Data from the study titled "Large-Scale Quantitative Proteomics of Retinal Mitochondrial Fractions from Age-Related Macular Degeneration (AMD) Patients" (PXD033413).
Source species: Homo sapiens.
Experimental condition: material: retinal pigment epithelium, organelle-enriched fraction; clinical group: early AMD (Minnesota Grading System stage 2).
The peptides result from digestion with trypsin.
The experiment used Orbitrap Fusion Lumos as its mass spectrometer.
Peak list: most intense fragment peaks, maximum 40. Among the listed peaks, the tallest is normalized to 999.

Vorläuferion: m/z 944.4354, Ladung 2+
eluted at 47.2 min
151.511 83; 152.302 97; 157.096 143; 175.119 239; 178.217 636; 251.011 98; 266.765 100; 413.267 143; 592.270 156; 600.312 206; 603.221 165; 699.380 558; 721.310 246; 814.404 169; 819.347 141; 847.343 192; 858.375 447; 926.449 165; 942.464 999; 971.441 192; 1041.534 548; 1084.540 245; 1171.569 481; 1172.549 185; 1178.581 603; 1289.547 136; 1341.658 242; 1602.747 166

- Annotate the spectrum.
  175.119 y1
600.312 y5
699.380 y6
814.404 y7
942.464 y9
1041.534 y10
1178.581 y11
1341.658 y12
847.343 b7
819.347 a7
157.096 internal VG

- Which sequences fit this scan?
  1) TC[+57.0215]DGLYHVGADVPQAER | 0.99

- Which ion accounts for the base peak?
  m/z 942.464 corresponds to y9, i.e. the last 9 residues (GADVPQAER), charge 1+.